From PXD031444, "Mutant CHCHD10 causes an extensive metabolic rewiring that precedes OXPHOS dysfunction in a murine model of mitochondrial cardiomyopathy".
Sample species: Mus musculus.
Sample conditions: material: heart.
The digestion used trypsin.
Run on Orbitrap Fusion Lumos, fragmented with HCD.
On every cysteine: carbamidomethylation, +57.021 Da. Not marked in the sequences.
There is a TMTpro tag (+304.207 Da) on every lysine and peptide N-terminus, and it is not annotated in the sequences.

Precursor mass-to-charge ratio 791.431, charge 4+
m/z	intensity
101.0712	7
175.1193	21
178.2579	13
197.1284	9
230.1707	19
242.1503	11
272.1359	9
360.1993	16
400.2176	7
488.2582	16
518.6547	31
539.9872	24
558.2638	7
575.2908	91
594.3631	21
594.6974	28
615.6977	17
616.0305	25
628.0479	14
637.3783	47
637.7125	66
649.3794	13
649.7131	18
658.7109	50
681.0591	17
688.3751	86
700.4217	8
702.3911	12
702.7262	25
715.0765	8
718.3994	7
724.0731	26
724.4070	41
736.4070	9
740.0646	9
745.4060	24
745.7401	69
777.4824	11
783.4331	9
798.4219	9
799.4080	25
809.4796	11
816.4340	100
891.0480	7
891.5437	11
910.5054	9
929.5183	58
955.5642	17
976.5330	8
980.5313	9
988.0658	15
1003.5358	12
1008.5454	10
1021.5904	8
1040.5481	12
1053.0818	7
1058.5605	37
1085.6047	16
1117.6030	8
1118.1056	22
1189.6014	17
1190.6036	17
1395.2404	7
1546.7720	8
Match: KKM[Oxidation]EGDLNEMEIQLSQANR
ID confidence: secure, 99%
Modified residues: oxidation on M3; Elemental formula: C115[13C]21H231N31[15N]6O43S2; Theoretical neutral mass: 3161.6995 Da; Matched intensity: 53%; Residues whose order the peaks leave open: K1-D6, L7-N8, A17-N18
Fragment assignments:
816.43	y7
575.29	y5
688.38	y6
929.52	y8
658.71	b9^3
1058.56	y9
799.41	y7-17
616.03	b8^3 iso1
702.73	b10^3 iso1
539.99	b6^3
745.41	b11^3
175.12	y1
1190.60	y10 iso1
615.70	b8^3
1189.60	y10
488.26	y4
360.20	y3
1040.55	y9-18
702.39	b10^3
242.15	int. IQ
809.48	b6^2
798.42	y7-18
272.14	y2-17
1117.60	b11^2
558.26	y5-17
1053.08	b10^2
400.22	int. LSQA
101.07	Q immonium